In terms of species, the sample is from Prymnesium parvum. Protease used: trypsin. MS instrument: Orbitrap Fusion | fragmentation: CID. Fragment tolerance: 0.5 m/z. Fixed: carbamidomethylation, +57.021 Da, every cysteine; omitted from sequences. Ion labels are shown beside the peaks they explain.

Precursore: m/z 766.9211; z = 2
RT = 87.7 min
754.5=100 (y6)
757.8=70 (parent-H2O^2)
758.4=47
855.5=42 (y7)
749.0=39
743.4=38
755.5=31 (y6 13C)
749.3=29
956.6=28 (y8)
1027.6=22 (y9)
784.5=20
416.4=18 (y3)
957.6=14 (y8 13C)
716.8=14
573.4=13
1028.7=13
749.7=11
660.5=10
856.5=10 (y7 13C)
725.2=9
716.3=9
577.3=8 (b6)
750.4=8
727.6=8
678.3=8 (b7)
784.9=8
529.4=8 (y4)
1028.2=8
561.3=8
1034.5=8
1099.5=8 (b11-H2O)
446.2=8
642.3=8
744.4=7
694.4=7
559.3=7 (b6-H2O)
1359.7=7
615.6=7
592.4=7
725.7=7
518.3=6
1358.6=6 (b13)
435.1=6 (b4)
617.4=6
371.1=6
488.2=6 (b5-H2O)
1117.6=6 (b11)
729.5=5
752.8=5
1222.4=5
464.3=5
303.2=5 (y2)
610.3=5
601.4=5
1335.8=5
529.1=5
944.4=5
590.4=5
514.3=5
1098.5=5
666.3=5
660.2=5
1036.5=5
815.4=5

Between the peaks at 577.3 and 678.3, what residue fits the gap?
Between the peaks lies a gap of 101.0, matching threonine (T), for which the residue mass is 101.0.

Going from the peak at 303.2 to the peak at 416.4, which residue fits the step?
The residue mass of leucine or isoleucine (L/I) is 113.1, which matches the gap of 113.2.

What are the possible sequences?
LSFSAATTPQILQR
Estimated probability: 99%
Other candidates: none

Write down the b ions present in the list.
b4, b6, b7, b11 and b13.

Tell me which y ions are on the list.
y2, y3, y4, y6, y7, y8 and y9.

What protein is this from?
AAA+ ATPase domain-containing protein (AB1Y20_001654, A0AB34KE80), residues 2475 to 2488.

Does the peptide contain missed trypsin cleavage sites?
The peptide contains none.